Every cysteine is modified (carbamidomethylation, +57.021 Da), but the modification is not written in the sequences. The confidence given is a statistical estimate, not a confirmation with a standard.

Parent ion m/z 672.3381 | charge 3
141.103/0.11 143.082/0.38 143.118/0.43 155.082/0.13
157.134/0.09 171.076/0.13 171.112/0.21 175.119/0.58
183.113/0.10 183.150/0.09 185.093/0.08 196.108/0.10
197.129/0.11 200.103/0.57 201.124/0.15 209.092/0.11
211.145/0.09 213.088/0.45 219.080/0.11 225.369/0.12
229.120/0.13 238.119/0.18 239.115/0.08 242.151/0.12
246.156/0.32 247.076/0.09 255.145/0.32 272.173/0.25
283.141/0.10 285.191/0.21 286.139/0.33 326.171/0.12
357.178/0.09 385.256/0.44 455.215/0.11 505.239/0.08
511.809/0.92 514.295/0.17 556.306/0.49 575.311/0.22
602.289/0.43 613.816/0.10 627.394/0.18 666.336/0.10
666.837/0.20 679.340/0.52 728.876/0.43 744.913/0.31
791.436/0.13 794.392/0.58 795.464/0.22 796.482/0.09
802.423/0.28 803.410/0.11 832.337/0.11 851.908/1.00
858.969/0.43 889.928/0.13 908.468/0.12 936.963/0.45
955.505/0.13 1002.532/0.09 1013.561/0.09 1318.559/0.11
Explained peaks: y1 175.119; y2 272.173; y3 385.256; y4 514.295; y7 795.464; y8 955.505; y9^2+ 556.306; y10^2+ 613.816; y11^2+ 679.340; y12^2+ 728.876; y13^2+ 794.392; y14^2+ 851.908; y16^2+ 936.963; b2 143.082; b3 200.103; y2-NH3 255.145; precursor-H2O^3+ 666.336; int. GL-CO 143.118; int. GL 171.112; int. IP-CO 183.150; int. LD-CO 201.124; int. IP 211.145; int. DM-CO 219.080; int. LD 229.120; int. AGL 242.151; int. DM 247.076; int. GLD 286.139; int. AGLD 357.178
Top candidate: AAGLDMVMDRCPAIEIPR [very strong, 99%]
Chemical formula: C84H143N25O26S3
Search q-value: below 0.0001
Observed mass: 2013.992 Da
Order not shown by the fragments: P12-I14

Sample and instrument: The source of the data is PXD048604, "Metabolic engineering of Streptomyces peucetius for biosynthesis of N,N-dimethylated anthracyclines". The sample originates from Streptomyces peucetius subsp. caesius. Digestion enzyme: trypsin. MS instrument: Q Exactive HF | fragmentation: HCD.